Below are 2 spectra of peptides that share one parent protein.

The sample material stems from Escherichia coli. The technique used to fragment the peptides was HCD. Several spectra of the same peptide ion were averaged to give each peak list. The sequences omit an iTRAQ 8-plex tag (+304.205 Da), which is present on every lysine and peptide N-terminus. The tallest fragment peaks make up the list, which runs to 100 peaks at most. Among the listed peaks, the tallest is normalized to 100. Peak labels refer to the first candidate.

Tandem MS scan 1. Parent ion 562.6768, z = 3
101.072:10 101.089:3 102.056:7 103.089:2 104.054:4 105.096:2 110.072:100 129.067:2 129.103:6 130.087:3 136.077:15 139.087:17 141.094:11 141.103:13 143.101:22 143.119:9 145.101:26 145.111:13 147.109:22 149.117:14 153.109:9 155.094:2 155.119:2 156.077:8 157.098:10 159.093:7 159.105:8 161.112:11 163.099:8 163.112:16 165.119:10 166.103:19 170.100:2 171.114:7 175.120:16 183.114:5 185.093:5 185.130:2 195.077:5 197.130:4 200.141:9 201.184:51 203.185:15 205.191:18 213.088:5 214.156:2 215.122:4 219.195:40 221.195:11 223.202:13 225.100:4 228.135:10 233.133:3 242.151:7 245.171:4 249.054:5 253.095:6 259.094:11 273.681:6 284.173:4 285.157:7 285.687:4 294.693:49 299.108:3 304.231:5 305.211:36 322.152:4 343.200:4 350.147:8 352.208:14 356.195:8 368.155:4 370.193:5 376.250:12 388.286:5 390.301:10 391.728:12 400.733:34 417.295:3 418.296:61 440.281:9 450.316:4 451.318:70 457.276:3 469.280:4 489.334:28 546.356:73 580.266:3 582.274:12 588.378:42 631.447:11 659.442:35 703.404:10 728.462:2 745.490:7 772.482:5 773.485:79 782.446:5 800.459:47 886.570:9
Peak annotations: 101.07 int. AG-CO; 110.07 Imm-H; 129.07 int. AG; 143.12 int. GI-CO; 171.11 int. GI; 185.09 int. PD-CO; 200.14 int. IN-CO; 213.09 int. PD; 225.10 int. DH-CO; 228.14 int. IN; 242.15 int. AGI; 253.10 int. DH; 285.16 int. GIN; 294.69 y2++; 305.21 whole tag; 343.20 y3-H2O++; 350.15 int. PDH; 352.21 y3++; 356.20 int. AGIN; 390.30 a1; 391.73 y4-H2O++; 400.73 y4++; 418.30 b1; 451.32 y1; 457.28 y5++; 489.33 b2; 546.36 b3; 588.38 y2; 631.45 a4; 659.44 b4; 703.40 y3; 745.49 a5; 773.49 b5; 782.45 y4-H2O; 800.46 y4; 886.57 b6
Candidates:
  IAGINIPDHK, 0.99

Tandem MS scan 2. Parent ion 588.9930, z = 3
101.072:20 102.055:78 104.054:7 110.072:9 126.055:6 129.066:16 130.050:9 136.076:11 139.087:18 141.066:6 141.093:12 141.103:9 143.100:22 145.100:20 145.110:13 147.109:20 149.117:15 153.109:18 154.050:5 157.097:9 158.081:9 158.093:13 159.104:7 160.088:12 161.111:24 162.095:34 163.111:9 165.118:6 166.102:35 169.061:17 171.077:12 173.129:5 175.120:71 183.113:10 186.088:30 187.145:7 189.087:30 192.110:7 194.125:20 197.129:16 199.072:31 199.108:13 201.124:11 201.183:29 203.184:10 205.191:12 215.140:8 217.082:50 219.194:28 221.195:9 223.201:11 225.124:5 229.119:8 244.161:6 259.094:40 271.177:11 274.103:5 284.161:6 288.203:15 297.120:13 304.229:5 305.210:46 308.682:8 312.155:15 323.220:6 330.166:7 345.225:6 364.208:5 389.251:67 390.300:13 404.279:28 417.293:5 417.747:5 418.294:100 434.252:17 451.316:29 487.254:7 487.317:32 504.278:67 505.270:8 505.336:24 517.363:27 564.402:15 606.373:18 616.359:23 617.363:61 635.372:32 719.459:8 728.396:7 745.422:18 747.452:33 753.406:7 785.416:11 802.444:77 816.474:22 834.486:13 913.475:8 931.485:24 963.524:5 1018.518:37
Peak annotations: 101.07 Imm-Q; 102.06 Imm-E; 158.09 y1-NH3; 175.12 y1; 271.18 y2-NH3; 274.10 int. SEG; 288.20 y2; 305.21 whole tag; 312.16 int. SEL-H2O; 330.17 int. SEL; 364.21 y6-H2O++; 389.25 y3; 390.30 a1; 418.29 b1; 487.25 y4-NH3; 487.32 b2-H2O; 504.28 y4; 606.37 a3; 616.36 b3-H2O; 617.36 y5; 719.46 a4; 728.40 y6-NH3; 745.42 y6; 747.45 b4; 785.42 y7-NH3; 802.44 y7; 816.47 b5-H2O; 834.49 b5; 913.48 y8-H2O; 931.49 y8; 963.52 b6; 1018.52 y9
Candidates:
  ISELSEGQIDTLR, 0.99

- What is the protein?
  Small ribosomal subunit protein uS13 (rpsM, P0A7S9).

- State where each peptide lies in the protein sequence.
  IAGINIPDHK (4-13), ISELSEGQIDTLR (45-57).

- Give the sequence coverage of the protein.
  That is 23 of 118 residues, so 19%.